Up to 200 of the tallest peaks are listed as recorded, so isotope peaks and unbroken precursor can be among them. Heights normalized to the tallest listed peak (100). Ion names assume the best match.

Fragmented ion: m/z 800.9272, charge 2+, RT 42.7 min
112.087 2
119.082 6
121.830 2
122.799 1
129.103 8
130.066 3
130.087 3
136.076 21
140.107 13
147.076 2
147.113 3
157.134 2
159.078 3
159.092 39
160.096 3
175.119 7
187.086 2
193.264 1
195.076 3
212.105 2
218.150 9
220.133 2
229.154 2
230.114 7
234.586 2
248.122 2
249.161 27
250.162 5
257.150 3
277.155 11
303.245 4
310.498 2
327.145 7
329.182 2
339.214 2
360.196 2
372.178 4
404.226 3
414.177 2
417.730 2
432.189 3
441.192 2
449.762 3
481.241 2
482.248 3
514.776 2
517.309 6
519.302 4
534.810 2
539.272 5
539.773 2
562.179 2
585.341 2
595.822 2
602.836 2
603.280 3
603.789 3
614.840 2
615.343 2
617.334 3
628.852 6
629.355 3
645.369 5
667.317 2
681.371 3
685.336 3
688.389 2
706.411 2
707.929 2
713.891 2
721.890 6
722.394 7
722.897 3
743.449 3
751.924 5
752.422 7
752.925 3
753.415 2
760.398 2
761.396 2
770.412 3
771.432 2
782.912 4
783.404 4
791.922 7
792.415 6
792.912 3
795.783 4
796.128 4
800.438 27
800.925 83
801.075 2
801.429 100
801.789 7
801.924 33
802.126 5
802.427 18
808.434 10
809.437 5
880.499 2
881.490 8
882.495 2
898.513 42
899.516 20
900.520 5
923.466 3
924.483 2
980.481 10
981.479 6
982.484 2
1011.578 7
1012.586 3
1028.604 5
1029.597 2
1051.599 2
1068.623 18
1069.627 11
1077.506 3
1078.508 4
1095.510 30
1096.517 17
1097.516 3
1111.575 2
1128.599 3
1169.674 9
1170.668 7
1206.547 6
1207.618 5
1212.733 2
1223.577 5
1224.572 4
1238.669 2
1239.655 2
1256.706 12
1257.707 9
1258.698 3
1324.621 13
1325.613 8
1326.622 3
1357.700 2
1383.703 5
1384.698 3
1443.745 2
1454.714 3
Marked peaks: [(147.11, "y1"), (218.15, "y2"), (617.33, "y5"), (898.51, "y7"), (449.76, "y7²⁺"), (1011.58, "y8"), (1068.62, "y9"), (534.81, "y9²⁺"), (1169.67, "y10"), (585.34, "y10²⁺"), (1256.71, "y11"), (628.85, "y11²⁺"), (721.89, "y12²⁺"), (159.08, "b2"), (432.19, "b4"), (1383.70, "b12"), (1454.71, "b13"), (129.10, "y1-H2O"), (130.09, "y1-NH3"), (329.18, "y3-H2O"), (880.50, "y7-H2O"), (881.49, "y7-NH3"), (1051.60, "y9-NH3"), (1238.67, "y11-H2O"), (1239.66, "y11-NH3"), (327.15, "b3-H2O"), (414.18, "b4-H2O"), (685.34, "b7-H2O"), (791.92, "prec-H2O²⁺"), (800.93, "prec²⁺"), (681.37, "int PK[Propionyl]RNE"), (112.09, "imm(R-NH3)"), (159.09, "imm(W)"), (160.10, "imm(W) 13C"), (629.36, "y11²⁺ 13C"), (722.39, "y12²⁺ 13C"), (722.90, "y12²⁺ 13C2"), (801.43, "prec²⁺ 13C"), (801.92, "prec²⁺ 13C2"), (802.43, "prec²⁺ 13C3"), (882.50, "y7-NH3 13C"), (899.52, "y7 13C"), (900.52, "y7 13C2"), (1012.59, "y8 13C"), (1069.63, "y9 13C"), (1170.67, "y10 13C"), (1257.71, "y11 13C"), (1384.70, "b12 13C")]
Candidate peptides:
1) GTWSTGLPK[Propionyl]RNEAK, very likely
PTMs: propionylation on K9
Chemical formula: C70H113N21O22
Calculated monoisotopic mass: 1599.8369 Da
Order not fixed by the main ion series: G1-T2, P8-K9, R10-E12

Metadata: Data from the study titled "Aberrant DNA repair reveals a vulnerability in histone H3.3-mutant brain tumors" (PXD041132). The sample was obtained from Homo sapiens. Experimental condition: strain: U2OS; material: cells (histone gel bands from total extract). Digestion: trypsin. MS/MS on Q Exactive HF, fragmentation by HCD.